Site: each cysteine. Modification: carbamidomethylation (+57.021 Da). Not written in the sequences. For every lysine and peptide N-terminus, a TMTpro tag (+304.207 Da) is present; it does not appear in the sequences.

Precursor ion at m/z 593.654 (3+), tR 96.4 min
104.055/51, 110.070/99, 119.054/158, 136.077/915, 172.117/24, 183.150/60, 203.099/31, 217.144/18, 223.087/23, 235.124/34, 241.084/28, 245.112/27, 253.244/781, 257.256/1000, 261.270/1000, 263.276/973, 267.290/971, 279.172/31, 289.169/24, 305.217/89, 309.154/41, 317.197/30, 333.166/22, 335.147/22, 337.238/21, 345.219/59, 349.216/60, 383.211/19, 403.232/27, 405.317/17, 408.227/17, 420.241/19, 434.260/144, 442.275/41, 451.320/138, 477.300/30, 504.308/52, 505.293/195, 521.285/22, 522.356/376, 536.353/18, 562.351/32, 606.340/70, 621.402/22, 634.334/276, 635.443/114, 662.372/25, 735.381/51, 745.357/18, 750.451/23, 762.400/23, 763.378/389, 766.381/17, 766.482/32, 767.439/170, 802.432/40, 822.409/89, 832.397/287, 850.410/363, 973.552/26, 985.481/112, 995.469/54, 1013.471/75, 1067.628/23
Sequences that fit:
1. EAEESYMLAK, confident
Modified residues: only the fixed ones | Elemental formula: C66[13C]14H129N13[15N]4O25S | Monoisotopic mass: 1777.9417 Da | Intensity explained: 37% | Backbone bonds with an ion: 9 of 9 | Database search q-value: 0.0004 | Neutral mass: 1777.940 Da
Peak annotations:
Y immonium	136.077
b4	763.378
y2	522.356
b5	850.410
b5-H2O	832.397
b3	634.334
b2	505.293
b1	434.260
y1	451.320
y3	635.443
a6	985.481
b6	1013.471
a3	606.340
b6-H2O	995.469
M immonium	104.055
a4	735.381
y4	766.482
a2	477.300

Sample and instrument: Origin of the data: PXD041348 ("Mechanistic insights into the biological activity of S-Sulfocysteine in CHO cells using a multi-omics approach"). Organism of origin: Cricetulus griseus. Conditions of this sample: run type: fraction series; strain: CHO-K1 GS; material: cells; extract: tryptic peptides, high pH reversed-phase fraction; fraction: fraction 2. Protease: trypsin. The mass spectrometer used for acquisition was timsTOF Pro.